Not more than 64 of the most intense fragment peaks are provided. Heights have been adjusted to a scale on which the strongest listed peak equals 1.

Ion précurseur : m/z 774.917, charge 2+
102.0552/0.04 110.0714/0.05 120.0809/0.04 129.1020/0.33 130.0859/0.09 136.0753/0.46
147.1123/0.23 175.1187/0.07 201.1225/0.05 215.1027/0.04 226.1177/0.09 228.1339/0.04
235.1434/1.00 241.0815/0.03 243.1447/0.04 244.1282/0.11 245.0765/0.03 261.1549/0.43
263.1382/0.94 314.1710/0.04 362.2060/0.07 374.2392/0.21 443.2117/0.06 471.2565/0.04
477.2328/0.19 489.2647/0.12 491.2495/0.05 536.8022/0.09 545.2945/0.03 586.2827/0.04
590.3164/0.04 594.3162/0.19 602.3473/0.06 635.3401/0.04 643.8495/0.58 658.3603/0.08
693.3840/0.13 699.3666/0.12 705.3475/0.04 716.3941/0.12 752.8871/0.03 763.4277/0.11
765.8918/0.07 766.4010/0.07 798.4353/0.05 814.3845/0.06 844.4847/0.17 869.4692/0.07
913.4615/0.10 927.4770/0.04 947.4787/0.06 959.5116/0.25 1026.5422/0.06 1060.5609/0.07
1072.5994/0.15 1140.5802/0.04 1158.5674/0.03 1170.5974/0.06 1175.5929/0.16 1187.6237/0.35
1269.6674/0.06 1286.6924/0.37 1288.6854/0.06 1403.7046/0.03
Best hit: YVVDIDKNIDINK
Estimated confidence: high
Explained intensity: 86%; Cleavages seen: 12 of 12; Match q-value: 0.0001; Precursor neutral mass: 1547.819 Da; Order taken from the database: none
Assignments:
147.1123 → y1
261.1549 → y2
374.2392 → y3
489.2647 → y4
602.3473 → y5
716.3941 → y6
844.4847 → y7
959.5116 → y8
1072.5994 → y9
536.8022 → y9++
1187.6237 → y10
594.3162 → y10++
1286.6924 → y11
643.8495 → y11++
693.3840 → y12++
263.1382 → b2
362.2060 → b3
477.2328 → b4
590.3164 → b5
705.3475 → b6
947.4787 → b8
1060.5609 → b9
1175.5929 → b10
1288.6854 → b11
129.1020 → y1-H2O
130.0859 → y1-NH3
243.1447 → y2-H2O
244.1282 → y2-NH3
471.2565 → y4-H2O
699.3666 → y6-NH3
1170.5974 → y10-NH3
1269.6674 → y11-NH3
635.3401 → y11-NH3++
1158.5674 → b10-NH3
235.1434 → a2
766.4010 → p-NH3++
215.1027 → int. VD
228.1339 → int. NI
314.1710 → int. VVD
443.2117 → int. VDID
136.0753 → immonium Y

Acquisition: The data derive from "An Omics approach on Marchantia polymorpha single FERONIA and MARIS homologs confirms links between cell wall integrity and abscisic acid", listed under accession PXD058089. Sample origin: Marchantia polymorpha. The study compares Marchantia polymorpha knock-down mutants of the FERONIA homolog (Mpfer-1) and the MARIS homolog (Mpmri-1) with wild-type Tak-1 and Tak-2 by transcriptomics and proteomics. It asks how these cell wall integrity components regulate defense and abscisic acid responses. Sample details: run type: fraction series; material: thallus with rhizoids; pooled conditions: Tak-1, Tak-2, Mpfer-1, Mpmri-1; extract: strong cation exchange fractionation; fraction: SCX fraction 7. Digest: trypsin. Which instrument and fragmentation? Q Exactive Plus and HCD.